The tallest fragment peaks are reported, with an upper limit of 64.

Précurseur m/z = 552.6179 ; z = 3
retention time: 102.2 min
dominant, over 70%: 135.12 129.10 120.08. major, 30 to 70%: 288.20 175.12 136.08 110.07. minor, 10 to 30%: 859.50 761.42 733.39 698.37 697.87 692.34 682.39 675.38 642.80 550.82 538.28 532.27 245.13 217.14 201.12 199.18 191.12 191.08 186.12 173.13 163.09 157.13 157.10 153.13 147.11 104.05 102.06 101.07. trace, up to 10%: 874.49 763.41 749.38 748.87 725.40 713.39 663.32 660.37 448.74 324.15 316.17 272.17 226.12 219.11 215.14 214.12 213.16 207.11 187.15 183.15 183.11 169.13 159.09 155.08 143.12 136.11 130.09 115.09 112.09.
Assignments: 175.12 y1 +R; 288.20 y2 +L; 532.27 y4 +ED; 660.37 y5 +K; 761.42 y6 +T; 874.49 y7 +L; 697.87 y12²⁺; 733.39 y13²⁺ +A; 191.08 b1 +(carb)-F; 163.09 a1; 102.06 immonium E; 112.09 immonium R-NH3; 120.08 immonium F; 136.08 immonium Y; 698.37 y12²⁺ iso1
First choice: (carb)-FAGDKGYLTKEDLR 99%
Modified residues: carbamylation on the N-terminus
Bonds covered: 8 of 13
Protein's organism: Homo sapiens
Precursor neutral mass: 1654.832 Da
Stretches of unproven order: G3-Y7, E11-D12

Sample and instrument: Origin (species): Homo sapiens. Proteomic profiling of the brain-metastatic breast cancer cell line 231-BR, looking for biomarkers and therapeutic targets of brain metastasis. The runs appear to be fractions or samples (S1-S4) with replicate injections. Q-Exactive Plus LC-MS/MS proteomics of cell lysate; S1-S4 are fractions or sample sets, with 'Neg' and 'Pos' probably denoting set labels. Digestion enzyme: trypsin. The experiment used HCD for fragmentation.